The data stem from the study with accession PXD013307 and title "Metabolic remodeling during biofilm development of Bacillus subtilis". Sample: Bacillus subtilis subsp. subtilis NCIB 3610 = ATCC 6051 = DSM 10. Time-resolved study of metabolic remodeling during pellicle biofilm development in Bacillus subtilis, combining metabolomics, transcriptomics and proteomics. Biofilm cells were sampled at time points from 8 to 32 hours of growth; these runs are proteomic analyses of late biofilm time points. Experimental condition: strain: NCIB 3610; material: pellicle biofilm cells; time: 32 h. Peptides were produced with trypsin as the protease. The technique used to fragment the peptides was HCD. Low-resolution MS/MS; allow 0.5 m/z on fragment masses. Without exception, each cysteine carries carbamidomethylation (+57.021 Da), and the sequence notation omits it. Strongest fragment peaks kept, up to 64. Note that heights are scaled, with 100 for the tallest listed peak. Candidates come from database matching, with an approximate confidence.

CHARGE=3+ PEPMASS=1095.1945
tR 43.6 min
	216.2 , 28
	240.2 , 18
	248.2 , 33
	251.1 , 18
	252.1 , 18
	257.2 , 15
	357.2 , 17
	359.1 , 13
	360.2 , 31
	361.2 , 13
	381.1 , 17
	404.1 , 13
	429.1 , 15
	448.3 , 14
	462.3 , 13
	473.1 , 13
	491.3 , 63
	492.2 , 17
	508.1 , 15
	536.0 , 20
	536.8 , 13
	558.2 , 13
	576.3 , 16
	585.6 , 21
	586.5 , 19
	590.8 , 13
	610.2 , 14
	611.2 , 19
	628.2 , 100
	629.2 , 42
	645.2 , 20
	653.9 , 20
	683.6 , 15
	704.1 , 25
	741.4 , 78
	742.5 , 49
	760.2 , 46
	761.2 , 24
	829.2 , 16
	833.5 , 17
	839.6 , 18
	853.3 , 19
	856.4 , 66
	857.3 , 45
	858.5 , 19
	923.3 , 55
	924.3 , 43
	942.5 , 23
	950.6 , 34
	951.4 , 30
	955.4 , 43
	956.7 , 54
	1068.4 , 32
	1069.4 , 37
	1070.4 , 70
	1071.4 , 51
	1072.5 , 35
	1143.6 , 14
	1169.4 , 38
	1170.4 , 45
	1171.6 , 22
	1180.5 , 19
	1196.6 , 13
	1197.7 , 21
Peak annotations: 248.2 = y_2 | 357.2 = b_3 | 359.1 = y_3-H2O | 381.1 = b_7^2 | 462.3 = b_8^2 | 473.1 = y_4-H2O | 491.3 = y_4 | 492.2 = y_4 isotope | 610.2 = y_5-H2O | 611.2 = y_5-NH3 | 628.2 = y_5 | 629.2 = y_5 isotope | 645.2 = b_6 | 741.4 = y_6 | 760.2 = b_7 | 761.2 = b_7 isotope | 856.4 = y_7 | 857.3 = y_7 isotope | 923.3 = b_8 | 950.6 = y_16^2 | 955.4 = y_8 | 1068.4 = y_9 | 1070.4 = b_9 | 1071.4 = b_9 isotope | 1169.4 = b_10 | 1196.6 = y_10
Proposed peptide: KIDCGADYFVSQPVYSEQQLVDIHNETK
Certainty: 99%
Molecular formula: C144H219N37O49S
Calculated mass: 3282.5503 Da
Bond coverage: 15 of 27
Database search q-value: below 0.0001
Residues the ladder does not order: K1-D3, C4-A6, S11-Q12, P13-Q18, N25-E26, T27-K28